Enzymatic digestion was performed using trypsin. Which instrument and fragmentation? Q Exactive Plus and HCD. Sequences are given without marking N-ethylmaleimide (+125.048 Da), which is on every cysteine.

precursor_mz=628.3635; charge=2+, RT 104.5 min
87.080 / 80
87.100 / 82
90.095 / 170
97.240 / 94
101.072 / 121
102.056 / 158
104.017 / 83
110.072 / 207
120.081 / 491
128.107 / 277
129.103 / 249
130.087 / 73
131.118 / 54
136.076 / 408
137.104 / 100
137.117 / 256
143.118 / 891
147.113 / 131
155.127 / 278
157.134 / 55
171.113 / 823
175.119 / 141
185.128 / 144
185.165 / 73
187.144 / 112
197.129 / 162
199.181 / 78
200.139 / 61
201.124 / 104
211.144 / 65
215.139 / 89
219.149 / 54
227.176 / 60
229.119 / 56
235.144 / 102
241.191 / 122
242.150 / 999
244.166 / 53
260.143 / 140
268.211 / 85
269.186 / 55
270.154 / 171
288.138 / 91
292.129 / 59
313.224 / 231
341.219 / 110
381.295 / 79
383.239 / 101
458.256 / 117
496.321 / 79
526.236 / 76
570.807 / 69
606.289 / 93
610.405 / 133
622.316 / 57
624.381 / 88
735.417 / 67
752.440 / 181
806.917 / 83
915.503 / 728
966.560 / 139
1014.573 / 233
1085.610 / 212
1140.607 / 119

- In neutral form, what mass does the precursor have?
  1254.712 Da; that is (m/z − 1.00728) times 2.

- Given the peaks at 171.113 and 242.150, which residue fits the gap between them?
  A difference of 71.037 is observed; it matches alanine (A), residue mass 71.037.

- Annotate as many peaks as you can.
    155.127 y1 +K[Label:13C(6)15N(2)]
  270.154 y2 +D
  383.239 y3 +L
  496.321 y4 +L
  624.381 y5 +Q
  752.440 y6 +Q
  915.503 y7 +Y
  458.256 y7++
  1014.573 y8 +V
  1085.610 y9 +A
  171.113 b2 +GL
  242.150 b3 +A
  341.219 b4 +V
  137.117 y1-H2O
  735.417 y6-NH3
  143.118 a2
  313.224 a4
  157.134 int(LA-CO)
  185.128 int(LA)
  199.181 int(LL-CO)
  201.124 int(LD-CO)
  227.176 int(LL)
  229.119 int(LD)
  292.129 int(YQ)
  101.072 Q immonium
  136.076 Y immonium

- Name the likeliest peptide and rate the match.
  #1 GLAVYQQLLDK[Label:13C(6)15N(2)], 99%